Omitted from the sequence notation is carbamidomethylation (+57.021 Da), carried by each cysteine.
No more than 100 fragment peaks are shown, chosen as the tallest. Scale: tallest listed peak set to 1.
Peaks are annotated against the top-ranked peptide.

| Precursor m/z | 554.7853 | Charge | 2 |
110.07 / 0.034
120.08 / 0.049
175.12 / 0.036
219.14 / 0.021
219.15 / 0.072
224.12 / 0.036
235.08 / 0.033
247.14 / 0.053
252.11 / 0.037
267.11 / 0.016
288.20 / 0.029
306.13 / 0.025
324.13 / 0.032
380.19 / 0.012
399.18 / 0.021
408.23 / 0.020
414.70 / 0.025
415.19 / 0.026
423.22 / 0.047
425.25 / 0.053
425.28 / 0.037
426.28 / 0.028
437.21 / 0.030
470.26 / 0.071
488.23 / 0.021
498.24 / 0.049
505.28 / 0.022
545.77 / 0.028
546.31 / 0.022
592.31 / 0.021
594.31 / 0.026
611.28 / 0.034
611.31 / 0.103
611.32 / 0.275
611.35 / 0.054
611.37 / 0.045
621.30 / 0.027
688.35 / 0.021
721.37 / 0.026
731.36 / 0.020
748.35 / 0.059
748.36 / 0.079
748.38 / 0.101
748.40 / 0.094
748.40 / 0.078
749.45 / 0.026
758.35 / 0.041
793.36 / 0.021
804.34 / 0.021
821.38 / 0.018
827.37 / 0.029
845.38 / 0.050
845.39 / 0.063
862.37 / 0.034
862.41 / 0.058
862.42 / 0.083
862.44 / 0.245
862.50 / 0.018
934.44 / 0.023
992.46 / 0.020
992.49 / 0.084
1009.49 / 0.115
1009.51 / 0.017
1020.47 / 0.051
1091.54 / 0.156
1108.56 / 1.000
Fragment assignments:
175.12,y1
288.20,y2
425.25,y3
611.32,y5
748.38,y6
862.42,y7
1009.49,y8
247.14,b2
498.24,b4
821.38,b7
934.44,b8
408.23,y3-NH3
731.36,y6-NH3
845.39,y7-NH3
992.46,y8-NH3
804.34,b7-NH3
219.15,a2
545.77,p-H2O 2+
1108.56,p
324.13,internal HGE
380.19,internal EHI
437.21,internal GEHI
110.07,imm H
120.08,imm F
Interpretation: VFNHGEHIR
Confidence in the match: almost certain, 99%
Mods: none
Elemental formula: C49H73N17O13
Intensity explained: 53%
Backbone bonds with an ion: 7 of 8
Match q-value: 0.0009
Source protein: Hemocyanin (C7M84_016210, A0A3R7Q123)
Position in protein: 667-675

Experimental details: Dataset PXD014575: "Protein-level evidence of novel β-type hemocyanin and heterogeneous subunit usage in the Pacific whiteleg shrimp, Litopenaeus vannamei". The origin of the sample is Penaeus vannamei. The protease used was trypsin. The data come from TripleTOF 5600.